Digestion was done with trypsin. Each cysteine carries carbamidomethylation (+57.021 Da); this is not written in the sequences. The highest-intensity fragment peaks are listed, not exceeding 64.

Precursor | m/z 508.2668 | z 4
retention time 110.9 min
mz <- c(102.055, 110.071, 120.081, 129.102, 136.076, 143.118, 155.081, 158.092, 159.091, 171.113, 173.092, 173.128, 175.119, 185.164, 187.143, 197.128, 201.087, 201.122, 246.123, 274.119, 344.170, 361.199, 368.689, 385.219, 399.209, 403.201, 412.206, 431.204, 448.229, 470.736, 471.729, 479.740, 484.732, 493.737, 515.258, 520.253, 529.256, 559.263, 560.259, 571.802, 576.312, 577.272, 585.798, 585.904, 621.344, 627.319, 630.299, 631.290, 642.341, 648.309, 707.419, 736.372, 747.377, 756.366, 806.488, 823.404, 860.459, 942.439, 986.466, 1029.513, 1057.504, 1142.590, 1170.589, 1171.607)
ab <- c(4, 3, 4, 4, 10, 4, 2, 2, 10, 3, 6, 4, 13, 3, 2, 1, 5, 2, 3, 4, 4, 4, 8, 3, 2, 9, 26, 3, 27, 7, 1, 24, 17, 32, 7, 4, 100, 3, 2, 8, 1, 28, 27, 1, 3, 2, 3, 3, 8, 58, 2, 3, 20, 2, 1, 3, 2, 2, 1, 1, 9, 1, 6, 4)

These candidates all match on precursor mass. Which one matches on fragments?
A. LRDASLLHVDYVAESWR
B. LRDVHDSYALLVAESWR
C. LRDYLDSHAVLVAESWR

The answer is LRDVHDSYALLVAESWR, option B. Matched b and y fragment ions: 10 for A, 20 for B and 12 for C.

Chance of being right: 99%
Annotated peaks:
y1 175.119
y2 361.199
y3 448.229
y4 577.272
y5 648.309
y6 747.377
y7 860.459
b3 385.219
b5 621.344
b6 736.372
b6++ 368.689
b7 823.404
b7++ 412.206
b8 986.466
b8++ 493.737
b9 1057.504
b9++ 529.256
b10 1170.589
b10++ 585.798
b11++ 642.341
y1-NH3 158.092
y2-NH3 344.170
y3-NH3 431.204
y4-H2O 559.263
y5-H2O 630.299
b7-H2O++ 403.201
b8-H2O++ 484.732
b9-H2O++ 520.253
a9 1029.513
a10 1142.590
int. VA-CO 143.118
int. VA 171.113
int. AE-CO 173.092
int. AE 201.087
int. SW-CO 246.123
int. SW 274.119
imm. E 102.055
imm. H 110.071
imm. Y 136.076
imm. W 159.091